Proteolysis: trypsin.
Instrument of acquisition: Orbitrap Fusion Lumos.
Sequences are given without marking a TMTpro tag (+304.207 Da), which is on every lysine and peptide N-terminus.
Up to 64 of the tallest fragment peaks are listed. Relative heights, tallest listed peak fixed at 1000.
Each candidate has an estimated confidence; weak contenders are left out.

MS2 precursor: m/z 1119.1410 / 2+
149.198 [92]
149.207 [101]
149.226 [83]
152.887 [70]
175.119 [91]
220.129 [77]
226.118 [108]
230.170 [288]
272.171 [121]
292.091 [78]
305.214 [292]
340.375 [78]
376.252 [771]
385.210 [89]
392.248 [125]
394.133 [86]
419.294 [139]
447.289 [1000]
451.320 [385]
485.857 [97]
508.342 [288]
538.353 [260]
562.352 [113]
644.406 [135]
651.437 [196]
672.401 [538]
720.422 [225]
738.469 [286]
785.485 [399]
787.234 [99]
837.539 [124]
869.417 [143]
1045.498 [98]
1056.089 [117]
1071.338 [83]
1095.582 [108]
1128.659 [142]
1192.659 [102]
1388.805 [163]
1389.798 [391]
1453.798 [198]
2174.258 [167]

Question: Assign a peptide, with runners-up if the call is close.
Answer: AAPQLPM(ox)EELVSLSK
Confidence in the match: confident

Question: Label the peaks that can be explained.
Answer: int(PQ) at 226.118, cleaved tag at 305.214, b1 at 376.252, a2 at 419.294, b2 at 447.289, y1 at 451.320, y2 at 538.353, a4 at 644.406, y3 at 651.437, b4 at 672.401, y4 at 738.469, b5 at 785.485, y5 at 837.539, y10-CH4SO at 1388.805

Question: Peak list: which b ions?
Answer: b1, b2, b4 and b5.